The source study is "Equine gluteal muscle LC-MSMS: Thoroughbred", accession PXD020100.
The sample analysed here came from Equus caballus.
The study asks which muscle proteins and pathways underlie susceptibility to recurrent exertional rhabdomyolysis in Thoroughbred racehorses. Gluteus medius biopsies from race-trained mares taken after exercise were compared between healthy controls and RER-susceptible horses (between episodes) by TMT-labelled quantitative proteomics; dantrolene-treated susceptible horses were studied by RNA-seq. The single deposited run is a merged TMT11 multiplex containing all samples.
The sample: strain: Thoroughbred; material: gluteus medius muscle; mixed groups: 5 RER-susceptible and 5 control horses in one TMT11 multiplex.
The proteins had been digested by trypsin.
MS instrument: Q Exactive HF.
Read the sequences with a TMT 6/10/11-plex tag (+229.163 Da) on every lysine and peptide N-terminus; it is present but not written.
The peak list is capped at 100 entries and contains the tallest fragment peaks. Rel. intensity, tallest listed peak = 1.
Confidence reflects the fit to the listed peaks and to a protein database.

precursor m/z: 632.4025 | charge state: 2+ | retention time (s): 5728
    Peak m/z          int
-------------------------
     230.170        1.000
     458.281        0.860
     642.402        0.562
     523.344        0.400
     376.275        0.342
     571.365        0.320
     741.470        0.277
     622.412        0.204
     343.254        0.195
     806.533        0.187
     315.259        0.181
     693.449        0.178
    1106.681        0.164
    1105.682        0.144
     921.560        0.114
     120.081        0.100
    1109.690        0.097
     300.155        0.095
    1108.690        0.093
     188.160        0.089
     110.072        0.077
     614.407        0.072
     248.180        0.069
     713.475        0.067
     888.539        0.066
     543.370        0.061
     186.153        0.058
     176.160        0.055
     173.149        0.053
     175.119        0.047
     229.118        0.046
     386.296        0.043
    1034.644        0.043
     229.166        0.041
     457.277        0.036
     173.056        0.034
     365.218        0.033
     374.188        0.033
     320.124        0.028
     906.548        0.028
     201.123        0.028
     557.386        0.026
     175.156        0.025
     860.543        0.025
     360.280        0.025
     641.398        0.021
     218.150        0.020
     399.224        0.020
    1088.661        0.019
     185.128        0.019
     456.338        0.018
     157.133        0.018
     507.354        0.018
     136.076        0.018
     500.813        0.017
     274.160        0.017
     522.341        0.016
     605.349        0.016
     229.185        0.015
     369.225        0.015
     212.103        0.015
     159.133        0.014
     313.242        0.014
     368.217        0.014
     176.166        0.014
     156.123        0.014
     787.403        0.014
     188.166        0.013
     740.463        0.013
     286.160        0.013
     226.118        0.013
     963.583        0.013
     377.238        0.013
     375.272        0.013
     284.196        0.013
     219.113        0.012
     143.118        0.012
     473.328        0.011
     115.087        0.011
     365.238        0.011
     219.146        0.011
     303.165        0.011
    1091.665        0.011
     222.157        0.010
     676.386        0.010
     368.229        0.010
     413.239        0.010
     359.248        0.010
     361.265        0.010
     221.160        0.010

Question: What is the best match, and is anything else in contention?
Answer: LDLAVFK
How sure: 99%

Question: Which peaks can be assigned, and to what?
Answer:
* 230.170 = tag ion
* 458.281 = b2+
* 642.402 = b4+
* 523.344 = y2+
* 376.275 = y1+
* 571.365 = b3+
* 741.470 = b5+
* 622.412 = y3+
* 343.254 = b1+
* 806.533 = y5+
* 315.259 = a1+
* 693.449 = y4+
* 921.560 = y6+
* 120.081 = Imm-F
* 300.155 = DLA internal
* 614.407 = a4+
* 713.475 = a5+
* 888.539 = b6+
* 543.370 = a3+
* 229.118 = DL internal
* 201.123 = DL-CO internal
* 860.543 = a6+
* 399.224 = DLAV internal
* 185.128 = LA internal
* 157.133 = LA-CO internal
* 284.196 = LAV internal
* 359.248 = y1-NH3+

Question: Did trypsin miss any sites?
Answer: None were missed.

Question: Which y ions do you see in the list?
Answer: y1, y2, y3, y4, y5 and y6.